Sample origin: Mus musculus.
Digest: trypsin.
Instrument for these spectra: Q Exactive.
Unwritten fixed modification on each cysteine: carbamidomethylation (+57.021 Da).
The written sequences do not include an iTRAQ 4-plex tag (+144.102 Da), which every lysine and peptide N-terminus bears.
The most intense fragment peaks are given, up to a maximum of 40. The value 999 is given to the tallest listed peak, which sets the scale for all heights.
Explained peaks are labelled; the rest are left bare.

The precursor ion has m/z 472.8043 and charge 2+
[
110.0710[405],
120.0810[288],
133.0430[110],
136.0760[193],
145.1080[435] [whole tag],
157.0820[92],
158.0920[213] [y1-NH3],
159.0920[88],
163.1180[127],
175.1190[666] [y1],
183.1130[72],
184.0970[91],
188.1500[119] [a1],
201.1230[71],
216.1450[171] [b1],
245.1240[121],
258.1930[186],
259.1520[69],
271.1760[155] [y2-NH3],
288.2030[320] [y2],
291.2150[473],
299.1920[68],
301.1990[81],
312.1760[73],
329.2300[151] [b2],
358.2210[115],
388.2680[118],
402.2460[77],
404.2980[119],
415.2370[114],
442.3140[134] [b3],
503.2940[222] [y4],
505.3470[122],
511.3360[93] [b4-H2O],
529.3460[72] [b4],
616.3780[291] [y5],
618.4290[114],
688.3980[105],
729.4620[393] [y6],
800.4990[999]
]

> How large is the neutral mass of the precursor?
First m/z − 1.00728, then × 2: 943.594 Da.

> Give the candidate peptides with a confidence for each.
ALLSQLR
Reliability: very strong

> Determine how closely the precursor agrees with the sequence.
The calculated m/z is 472.8041, so the error is +0.4 ppm.

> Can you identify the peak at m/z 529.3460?
m/z 529.3460 is labelled b4, which refers to the first 4 residues (ALLS), charge 1+.

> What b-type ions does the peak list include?
b1, b2, b3 and b4.

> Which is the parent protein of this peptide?
Solute carrier family 12 member 9 (Slc12a9, Q99MR3), residues 787 to 793.